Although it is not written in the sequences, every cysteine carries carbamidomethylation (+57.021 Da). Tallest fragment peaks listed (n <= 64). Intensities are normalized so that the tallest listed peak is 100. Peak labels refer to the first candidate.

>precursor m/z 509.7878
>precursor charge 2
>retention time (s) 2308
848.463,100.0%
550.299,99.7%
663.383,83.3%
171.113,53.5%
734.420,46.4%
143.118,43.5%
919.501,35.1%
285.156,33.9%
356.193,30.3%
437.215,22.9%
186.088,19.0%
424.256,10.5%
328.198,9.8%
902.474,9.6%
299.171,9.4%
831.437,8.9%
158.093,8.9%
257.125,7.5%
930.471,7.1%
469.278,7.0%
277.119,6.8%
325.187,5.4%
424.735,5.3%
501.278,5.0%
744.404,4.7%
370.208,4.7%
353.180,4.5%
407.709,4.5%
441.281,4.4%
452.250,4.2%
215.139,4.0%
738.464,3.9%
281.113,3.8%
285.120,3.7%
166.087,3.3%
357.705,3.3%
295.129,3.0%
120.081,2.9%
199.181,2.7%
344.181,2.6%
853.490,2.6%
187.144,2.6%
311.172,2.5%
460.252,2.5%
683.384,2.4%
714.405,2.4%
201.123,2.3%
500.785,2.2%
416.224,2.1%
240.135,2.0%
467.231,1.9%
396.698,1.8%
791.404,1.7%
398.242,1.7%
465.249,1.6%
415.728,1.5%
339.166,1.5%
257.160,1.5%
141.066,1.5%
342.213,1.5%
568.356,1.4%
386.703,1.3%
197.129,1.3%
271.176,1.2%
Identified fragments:
166.09 y1+ +F
281.11 y2+ +D
437.22 y3+ +R
550.30 y4+ +I
663.38 y5+ +I
734.42 y6+ +A
848.46 y7+ +N
424.74 y7++
919.50 y8+ +A
460.25 y8++
171.11 b2+ +VA
285.16 b3+ +N
356.19 b4+ +A
469.28 b5+ +I
738.46 b7+ +IR
853.49 b8+ +D
831.44 y7-NH3+
415.73 y7-H2O++
416.22 y7-NH3++
902.47 y8-NH3+
339.17 b4-NH3+
452.25 b5-NH3+
143.12 a2+
257.16 a3+
328.20 a4+
441.28 a5+
500.79 precursor-H2O++
501.28 precursor-NH3++
158.09 internal-AN-CO
186.09 internal-AN
257.13 internal-ANA
299.17 internal-NAI
370.21 internal-ANAI
120.08 imm. F
Candidate: VANAIIRDF
Estimated probability: 99%
Modified residues: none
Theoretical neutral mass: 1017.5607 Da
Mass error: +0.3 ppm
Matched intensity: 88%
Backbone bonds with an ion: 8 of 8
Residues the ladder does not order: none

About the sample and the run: Conditions of this sample: run type: standard. Peptides were fragmented with HCD. Sample: chemically synthesised peptides.